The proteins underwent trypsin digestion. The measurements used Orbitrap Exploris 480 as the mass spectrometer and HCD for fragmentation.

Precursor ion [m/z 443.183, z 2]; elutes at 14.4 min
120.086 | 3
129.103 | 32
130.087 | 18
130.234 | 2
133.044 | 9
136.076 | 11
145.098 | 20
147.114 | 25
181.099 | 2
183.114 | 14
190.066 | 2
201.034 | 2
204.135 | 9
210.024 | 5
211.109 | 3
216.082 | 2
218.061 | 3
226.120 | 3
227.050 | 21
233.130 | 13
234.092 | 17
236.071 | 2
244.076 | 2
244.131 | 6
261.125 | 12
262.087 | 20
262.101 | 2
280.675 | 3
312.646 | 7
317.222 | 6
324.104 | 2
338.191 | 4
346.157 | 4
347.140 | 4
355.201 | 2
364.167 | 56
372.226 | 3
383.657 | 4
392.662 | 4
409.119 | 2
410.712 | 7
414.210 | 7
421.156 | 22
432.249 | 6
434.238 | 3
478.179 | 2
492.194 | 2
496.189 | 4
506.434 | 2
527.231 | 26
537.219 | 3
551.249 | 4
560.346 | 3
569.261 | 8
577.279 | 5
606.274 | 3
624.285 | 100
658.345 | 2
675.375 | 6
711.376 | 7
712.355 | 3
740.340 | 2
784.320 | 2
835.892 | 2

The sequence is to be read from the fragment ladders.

The precursor ion (m/z 443.183, charge 2+) has a neutral mass of 884.351 Da.

The y-ion series, read from the C-terminus, with a start of 19.018 (water plus a proton):
y1 147.114: +128.096 = K
y2 204.135: +57.021 = G
y3 364.167: +160.032 = C(+57.02)
y4 527.231: +163.064 = Y
y5 624.285: +97.054 = P
y6 784.320: +160.035 = C(+57.02)
Going from the last y ion to the whole peptide (MH+): 101.04 = T

The peptide matched here is TC(cam)PYC(cam)GK; its mass is calculated as 884.352 Da.

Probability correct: 99%
Fragment ions: y1-H2O at 129.103; y1-NH3 at 130.087; immonium C(cam) at 133.044; immonium Y at 136.076; y1 at 147.114; C(cam)G-CO internal at 190.066; y2 at 204.135; C(cam)G internal at 218.061; PY-CO internal at 233.130; a2 at 234.092; b2-H2O at 244.076; PY internal at 261.125; b2 at 262.087; y5 2+ at 312.646; YC(cam) internal at 324.104; y3-H2O at 346.157; y3-NH3 at 347.140; y3 at 364.167; y6 2+ at 392.662; C(cam)PY internal at 421.156; PYC(cam)G internal at 478.179; y4 at 527.231; y5 at 624.285; y6 at 784.320